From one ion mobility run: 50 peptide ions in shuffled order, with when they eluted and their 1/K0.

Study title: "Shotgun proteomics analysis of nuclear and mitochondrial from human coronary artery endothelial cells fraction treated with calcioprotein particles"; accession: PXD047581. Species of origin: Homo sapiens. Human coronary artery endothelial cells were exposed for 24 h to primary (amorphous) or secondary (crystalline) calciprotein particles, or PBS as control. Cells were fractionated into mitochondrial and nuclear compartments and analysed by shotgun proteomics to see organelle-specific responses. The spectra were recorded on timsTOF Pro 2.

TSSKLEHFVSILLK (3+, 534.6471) RT 36.9 min; 1/K0 = 0.810
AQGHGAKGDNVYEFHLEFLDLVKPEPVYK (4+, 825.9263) RT 42.9 min; 1/K0 = 1.041
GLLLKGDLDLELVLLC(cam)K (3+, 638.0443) RT 50.5 min; 1/K0 = 0.925
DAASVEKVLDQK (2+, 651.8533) RT 19.5 min; 1/K0 = 0.956
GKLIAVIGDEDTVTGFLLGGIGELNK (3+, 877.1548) RT 51.7 min; 1/K0 = 0.989
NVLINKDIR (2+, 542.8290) RT 13.1 min; 1/K0 = 0.885
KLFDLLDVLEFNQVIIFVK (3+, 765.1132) RT 54.4 min; 1/K0 = 0.929
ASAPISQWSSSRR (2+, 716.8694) RT 12.4 min; 1/K0 = 0.991
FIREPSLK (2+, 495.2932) RT 13.9 min; 1/K0 = 0.847
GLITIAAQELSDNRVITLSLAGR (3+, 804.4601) RT 49.5 min; 1/K0 = 1.063
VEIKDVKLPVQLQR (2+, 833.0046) RT 29.3 min; 1/K0 = 1.096
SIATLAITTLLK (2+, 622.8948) RT 48.7 min; 1/K0 = 0.969
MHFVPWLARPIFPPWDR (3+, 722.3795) RT 47.9 min; 1/K0 = 0.946
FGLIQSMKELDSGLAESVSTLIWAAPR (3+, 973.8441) RT 53.8 min; 1/K0 = 1.066
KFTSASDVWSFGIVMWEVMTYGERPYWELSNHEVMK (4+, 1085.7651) RT 53.3 min; 1/K0 = 1.151
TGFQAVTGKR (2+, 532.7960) RT 9.1 min; 1/K0 = 0.856
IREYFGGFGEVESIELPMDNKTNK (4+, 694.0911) RT 41.1 min; 1/K0 = 0.927
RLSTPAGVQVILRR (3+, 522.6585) RT 22.6 min; 1/K0 = 0.859
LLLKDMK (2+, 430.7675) RT 13.5 min; 1/K0 = 0.808
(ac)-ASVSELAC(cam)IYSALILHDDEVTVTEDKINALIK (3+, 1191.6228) RT 53.8 min; 1/K0 = 1.247
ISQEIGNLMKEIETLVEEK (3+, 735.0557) RT 52.5 min; 1/K0 = 0.903
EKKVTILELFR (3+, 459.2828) RT 31.7 min; 1/K0 = 0.797
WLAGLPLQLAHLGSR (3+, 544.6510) RT 45.7 min; 1/K0 = 0.844
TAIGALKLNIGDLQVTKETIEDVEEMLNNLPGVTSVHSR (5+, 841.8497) RT 53.1 min; 1/K0 = 1.055
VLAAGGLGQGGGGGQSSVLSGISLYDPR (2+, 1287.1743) RT 43.7 min; 1/K0 = 1.329
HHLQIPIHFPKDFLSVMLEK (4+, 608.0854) RT 45.8 min; 1/K0 = 0.858
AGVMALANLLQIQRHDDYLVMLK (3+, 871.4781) RT 49.6 min; 1/K0 = 1.079
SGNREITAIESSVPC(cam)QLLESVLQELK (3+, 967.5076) RT 53.0 min; 1/K0 = 1.036
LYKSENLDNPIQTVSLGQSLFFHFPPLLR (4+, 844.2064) RT 51.9 min; 1/K0 = 0.982
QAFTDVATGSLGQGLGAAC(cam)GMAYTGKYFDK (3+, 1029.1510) RT 43.0 min; 1/K0 = 1.104
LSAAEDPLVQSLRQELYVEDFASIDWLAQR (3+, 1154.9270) RT 52.6 min; 1/K0 = 1.335
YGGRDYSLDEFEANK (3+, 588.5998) RT 22.1 min; 1/K0 = 0.824
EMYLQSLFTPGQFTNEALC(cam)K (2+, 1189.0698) RT 49.8 min; 1/K0 = 1.272
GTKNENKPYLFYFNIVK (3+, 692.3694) RT 36.5 min; 1/K0 = 0.867
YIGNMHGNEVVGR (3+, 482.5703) RT 12.7 min; 1/K0 = 0.771
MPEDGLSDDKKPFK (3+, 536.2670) RT 13.7 min; 1/K0 = 0.798
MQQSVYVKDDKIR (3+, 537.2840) RT 11.0 min; 1/K0 = 0.828
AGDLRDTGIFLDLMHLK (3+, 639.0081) RT 46.0 min; 1/K0 = 0.915
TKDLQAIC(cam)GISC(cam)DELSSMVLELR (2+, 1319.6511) RT 47.8 min; 1/K0 = 1.335
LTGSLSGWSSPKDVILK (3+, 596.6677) RT 33.6 min; 1/K0 = 0.853
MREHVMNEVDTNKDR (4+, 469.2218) RT 8.1 min; 1/K0 = 0.791
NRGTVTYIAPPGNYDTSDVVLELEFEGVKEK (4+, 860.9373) RT 44.0 min; 1/K0 = 1.022
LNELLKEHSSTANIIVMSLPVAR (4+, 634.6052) RT 40.8 min; 1/K0 = 0.942
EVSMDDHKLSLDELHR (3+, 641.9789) RT 21.5 min; 1/K0 = 0.895
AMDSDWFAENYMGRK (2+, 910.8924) RT 32.1 min; 1/K0 = 1.147
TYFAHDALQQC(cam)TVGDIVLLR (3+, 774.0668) RT 42.0 min; 1/K0 = 1.026
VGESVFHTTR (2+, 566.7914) RT 11.4 min; 1/K0 = 0.883
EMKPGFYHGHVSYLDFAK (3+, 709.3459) RT 26.7 min; 1/K0 = 0.951
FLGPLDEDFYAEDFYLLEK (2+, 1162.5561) RT 52.4 min; 1/K0 = 1.262
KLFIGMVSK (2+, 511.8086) RT 21.2 min; 1/K0 = 0.841